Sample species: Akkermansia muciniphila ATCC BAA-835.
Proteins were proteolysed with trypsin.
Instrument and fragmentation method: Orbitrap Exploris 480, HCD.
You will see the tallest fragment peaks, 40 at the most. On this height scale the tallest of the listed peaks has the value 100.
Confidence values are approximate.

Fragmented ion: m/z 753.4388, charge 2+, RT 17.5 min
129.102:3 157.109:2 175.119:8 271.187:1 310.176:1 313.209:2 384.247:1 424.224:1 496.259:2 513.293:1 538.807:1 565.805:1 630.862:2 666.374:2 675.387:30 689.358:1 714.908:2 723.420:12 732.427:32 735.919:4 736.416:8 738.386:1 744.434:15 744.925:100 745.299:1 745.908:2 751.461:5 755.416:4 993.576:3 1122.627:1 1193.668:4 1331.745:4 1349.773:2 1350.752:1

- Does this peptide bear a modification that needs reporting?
  Modifications to report: none.

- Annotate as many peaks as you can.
  175.119 (y(1) +R) | 751.461 (y(7)) | 993.576 (y(9) +LE) | 1122.627 (y(10) +E) | 1193.668 (y(11) +A) | 1349.773 (y(12) +R) | 675.387 (y(12)(2+)) | 313.209 (b(2) +RR) | 384.247 (b(3) +A) | 513.293 (b(4) +E) | 755.416 (b(6) +LE) | 538.807 (b(9)(2+) +HAL) | 630.862 (b(11)(2+) +AL) | 1331.745 (b(12) +A) | 666.374 (b(12)(2+)) | 157.109 (y(1)-H2O) | 496.259 (b(4)-NH3) | 738.386 (b(6)-NH3) | 565.805 (b(10)-NH3(2+)) | 744.434 (prec-H2O(2+)) | 744.925 (prec-NH3(2+))

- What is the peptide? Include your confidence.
  RRAELEHALALAR
Chance of being right: 0.99
Close rivals: nothing close

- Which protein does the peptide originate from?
  GreA/GreB family elongation factor (Amuc_0531, B2UNZ9), residues 516 to 528.

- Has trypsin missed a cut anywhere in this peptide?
  The chain stayed uncut after R1 and R2, which makes 2.

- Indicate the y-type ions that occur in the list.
  y1, y7, y9, y10, y11 and y12.